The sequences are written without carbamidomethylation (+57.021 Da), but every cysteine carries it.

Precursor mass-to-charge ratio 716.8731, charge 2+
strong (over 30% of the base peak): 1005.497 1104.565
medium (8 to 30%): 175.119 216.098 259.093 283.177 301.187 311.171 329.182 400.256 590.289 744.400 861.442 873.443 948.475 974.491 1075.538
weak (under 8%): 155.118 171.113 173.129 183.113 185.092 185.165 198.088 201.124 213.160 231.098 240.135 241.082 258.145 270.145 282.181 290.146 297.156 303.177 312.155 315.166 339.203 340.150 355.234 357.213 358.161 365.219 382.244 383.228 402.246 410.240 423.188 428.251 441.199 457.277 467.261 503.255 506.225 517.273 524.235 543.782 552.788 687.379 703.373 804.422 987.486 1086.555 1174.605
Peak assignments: 173.13 is internal-SI-CO, 175.12 is y1, 183.11 is internal-SI-H2O, 185.17 is internal-IV-CO, 198.09 is b3-H2O, 201.12 is internal-SI, 213.16 is internal-IV, 216.10 is b3, 240.14 is internal-GSI-H2O, 258.15 is internal-GSI, 290.15 is y2, 297.16 is internal-ISN-H2O, 301.19 is a4, 311.17 is b4-H2O, 315.17 is internal-ISN, 329.18 is b4, 357.21 is internal-GSIV, 400.26 is a5, 410.24 is b5-H2O, 428.25 is b5, 467.26 is b6-H2O, 503.26 is y4, 543.78 is y11-H2O 2+, 552.79 is y11 2+, 590.29 is y5, 703.37 is y6, 804.42 is y7, 861.44 is y8, 948.48 is y9, 987.49 is y10-H2O, 1005.50 is y10, 1086.56 is y11-H2O, 1104.57 is y11
Call: AGSIVGSGTISNVDR [0.99]
Modified residues: none; Chemical formula: C58H101N19O23; Calculated mass: 1431.7318 Da; Backbone bonds with an ion: 11 of 14; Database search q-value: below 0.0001; Taxon: Cupriavidus necator; Order not shown by the fragments: A1-S3, N12-V13
Further peaks fit a co-eluting peptide: EEVTTEGGLDVAGR/2 at m/z 716.85, with 259.09 is b2, 303.18 is y3, 358.16 is b3, 402.25 is y4, 517.27 is y5, 687.38 is y7, 744.40 is y8, 873.44 is y9, 974.49 is y10, 1075.54 is y11, 1174.61 is y12

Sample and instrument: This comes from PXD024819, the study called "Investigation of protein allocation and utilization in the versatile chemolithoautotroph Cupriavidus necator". organism=Cupriavidus necator H16. Sample details: strain: H16 (DSM 428); genome: GCA_000009285.2; material: whole cells; setting: chemostat steady state; medium: minimal medium, ammonium limitation (fructose carbon source); dilution rate: 0.25 per hour. Protease used: trypsin. Instrument: Q Exactive HF, HCD.